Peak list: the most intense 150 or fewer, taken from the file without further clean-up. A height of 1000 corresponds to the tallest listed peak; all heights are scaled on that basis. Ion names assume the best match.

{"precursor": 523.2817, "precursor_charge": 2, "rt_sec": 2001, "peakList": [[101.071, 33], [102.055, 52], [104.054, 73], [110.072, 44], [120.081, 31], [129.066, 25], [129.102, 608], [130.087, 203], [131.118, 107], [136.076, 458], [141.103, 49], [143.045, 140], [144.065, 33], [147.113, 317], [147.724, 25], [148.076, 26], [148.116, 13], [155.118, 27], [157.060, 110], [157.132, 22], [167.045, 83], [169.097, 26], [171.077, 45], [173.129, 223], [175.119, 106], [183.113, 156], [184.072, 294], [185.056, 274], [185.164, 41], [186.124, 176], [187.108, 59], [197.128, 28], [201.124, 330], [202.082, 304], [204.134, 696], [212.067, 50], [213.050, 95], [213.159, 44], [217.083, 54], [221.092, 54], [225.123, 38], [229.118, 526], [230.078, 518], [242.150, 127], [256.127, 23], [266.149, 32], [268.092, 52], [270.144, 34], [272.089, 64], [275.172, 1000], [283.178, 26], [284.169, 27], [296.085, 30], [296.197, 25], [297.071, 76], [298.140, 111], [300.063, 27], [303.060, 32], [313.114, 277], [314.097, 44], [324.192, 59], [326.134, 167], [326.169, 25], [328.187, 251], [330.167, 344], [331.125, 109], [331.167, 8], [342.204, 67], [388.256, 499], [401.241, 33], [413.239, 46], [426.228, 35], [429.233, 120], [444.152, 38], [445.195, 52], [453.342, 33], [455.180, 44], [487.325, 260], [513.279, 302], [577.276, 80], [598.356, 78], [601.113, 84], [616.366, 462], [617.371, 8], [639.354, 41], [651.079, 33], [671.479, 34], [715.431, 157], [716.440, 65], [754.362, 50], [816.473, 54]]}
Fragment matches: 147.113: y1 +K; 204.134: y2 +G; 275.172: y3 +A; 388.256: y4 +I; 487.325: y5 +V; 616.366: y6 +E; 715.431: y7 +V; 230.078: b2 +ND; 331.125: b3 +T; 129.102: y1-H2O; 130.087: y1-NH3; 186.124: y2-H2O; 187.108: y2-NH3; 598.356: y6-H2O; 212.067: b2-H2O; 213.050: b2-NH3; 313.114: b3-H2O; 314.097: b3-NH3; 754.362: b7-NH3; 202.082: a2; 101.071: internal-AG-CO; 129.066: internal-AG; 173.129: internal-TV-CO; 183.113: internal-TV-H2O; 185.164: internal-VI-CO; 201.124: internal-TV; 213.159: internal-VI; 217.083: internal-DT; 229.118: internal-VE; 242.150: internal-IAG; 324.192: internal-EVI-H2O; 328.187: internal-VEV; 330.167: internal-TVE; 342.204: internal-EVI; 413.239: internal-EVIA; 429.233: internal-TVEV; 445.195: internal-DTVE; 102.055: imm E; 148.116: y1 M+1; 331.167: internal-TVE M+1; 617.371: y6 M+1; 716.440: y7 M+1
Putative peptide: NDTVEVIAGK, 99%
Formula: C44H76N12O17 | Calculated mass: 1044.5451 Da | Explained intensity: 70% | Bond coverage: 8 of 9 | Observed mass: 1044.549 Da | Order not fixed by the main ion series: N1-D2

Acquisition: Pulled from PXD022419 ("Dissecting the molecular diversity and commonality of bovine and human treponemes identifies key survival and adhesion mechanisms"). Sample conditions: material: cell pellet. Digestion: trypsin. The spectra were recorded on Q Exactive.